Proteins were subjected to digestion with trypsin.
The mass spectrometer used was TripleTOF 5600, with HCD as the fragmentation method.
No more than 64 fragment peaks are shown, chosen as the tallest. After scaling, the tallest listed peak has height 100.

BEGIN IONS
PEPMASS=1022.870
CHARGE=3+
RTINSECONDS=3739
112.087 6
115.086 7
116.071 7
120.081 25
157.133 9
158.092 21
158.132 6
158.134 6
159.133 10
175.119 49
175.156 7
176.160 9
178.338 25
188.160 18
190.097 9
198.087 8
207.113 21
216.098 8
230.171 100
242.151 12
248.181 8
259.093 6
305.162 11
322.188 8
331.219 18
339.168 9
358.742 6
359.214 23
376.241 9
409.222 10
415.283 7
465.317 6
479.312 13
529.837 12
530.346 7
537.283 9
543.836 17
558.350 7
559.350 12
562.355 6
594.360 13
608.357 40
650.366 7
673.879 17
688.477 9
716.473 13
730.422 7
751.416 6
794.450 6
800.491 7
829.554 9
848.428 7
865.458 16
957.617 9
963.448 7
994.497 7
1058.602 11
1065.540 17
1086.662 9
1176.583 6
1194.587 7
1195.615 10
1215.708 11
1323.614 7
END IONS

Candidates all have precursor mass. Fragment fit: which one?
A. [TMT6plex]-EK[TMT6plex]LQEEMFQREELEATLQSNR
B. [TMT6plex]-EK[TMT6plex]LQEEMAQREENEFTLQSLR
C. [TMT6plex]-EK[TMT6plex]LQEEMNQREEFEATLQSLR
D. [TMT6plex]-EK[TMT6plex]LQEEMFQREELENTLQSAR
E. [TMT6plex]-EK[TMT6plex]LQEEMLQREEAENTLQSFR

Answer E: [TMT6plex]-EK[TMT6plex]LQEEMLQREEAENTLQSFR. The number of matched b and y ions is 13 for A, 13 for B, 13 for C, 13 for D and 25 for E.

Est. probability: 0.99
Annotated peaks: 230.171 (tag ion); 175.119 (y1+); 608.357 (b6++); 120.081 (imm(F)); 359.214 (b1+); 158.092 (y1-NH3+); 331.219 (a1+); 673.879 (b7++); 1065.540 (y9+); 543.836 (b5++); 865.458 (y7+); 716.473 (b2+); 479.312 (b4++); 242.151 (int. LQ); 1215.708 (b6+); 305.162 (y2-NH3+); 409.222 (y3+); 829.554 (b3+); 1086.662 (b5+); 688.477 (a2+); 537.283 (y4+); 957.617 (b4+); 198.087 (int. NT-H2O); 322.188 (y2+); 216.098 (int. NT); 1323.614 (y11+); 650.366 (y5+); 415.283 (b3++); 848.428 (y7-NH3+); 1194.587 (y10+); 994.497 (y8+); 730.422 (b8++); 112.087 (imm(R-NH3)); 1176.583 (y10-H2O+); 259.093 (int. EE); 794.450 (b9++); 358.742 (b2++); 751.416 (y6+)